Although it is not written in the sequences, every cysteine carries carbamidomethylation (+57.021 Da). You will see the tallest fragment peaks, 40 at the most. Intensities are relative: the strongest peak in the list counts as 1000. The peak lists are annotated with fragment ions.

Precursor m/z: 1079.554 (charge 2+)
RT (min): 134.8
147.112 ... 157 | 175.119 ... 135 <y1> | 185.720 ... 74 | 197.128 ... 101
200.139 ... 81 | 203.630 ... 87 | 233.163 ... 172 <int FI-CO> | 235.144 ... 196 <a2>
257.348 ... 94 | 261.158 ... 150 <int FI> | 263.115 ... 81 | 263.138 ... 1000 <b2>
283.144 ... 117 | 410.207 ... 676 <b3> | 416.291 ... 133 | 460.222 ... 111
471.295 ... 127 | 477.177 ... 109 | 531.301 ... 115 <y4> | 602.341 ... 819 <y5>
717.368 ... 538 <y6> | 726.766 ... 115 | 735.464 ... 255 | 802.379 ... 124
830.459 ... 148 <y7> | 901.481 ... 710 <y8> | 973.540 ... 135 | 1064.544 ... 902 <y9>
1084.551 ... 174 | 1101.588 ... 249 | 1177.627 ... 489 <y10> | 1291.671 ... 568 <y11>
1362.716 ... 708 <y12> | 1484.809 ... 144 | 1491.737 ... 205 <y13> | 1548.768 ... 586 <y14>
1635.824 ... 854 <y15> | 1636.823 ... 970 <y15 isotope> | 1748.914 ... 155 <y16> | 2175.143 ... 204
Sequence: VYFISGEANLYAIDAGWIR 99%
PTMs: none; Monoisotopic mass: 2157.0895 Da; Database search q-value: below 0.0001; Protein's organism: Bdellovibrio bacteriovorus; Order taken from the database: V1-Y2, G16-I18

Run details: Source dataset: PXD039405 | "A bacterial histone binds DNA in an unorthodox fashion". Recorded for this sample: organism: Bdellovibrio bacteriovorus; material: cells; extract: whole cell extract; method: Q Exactive, HCD, 120 min gradient. For digestion, trypsin was used. Fragmentation was carried out by HCD.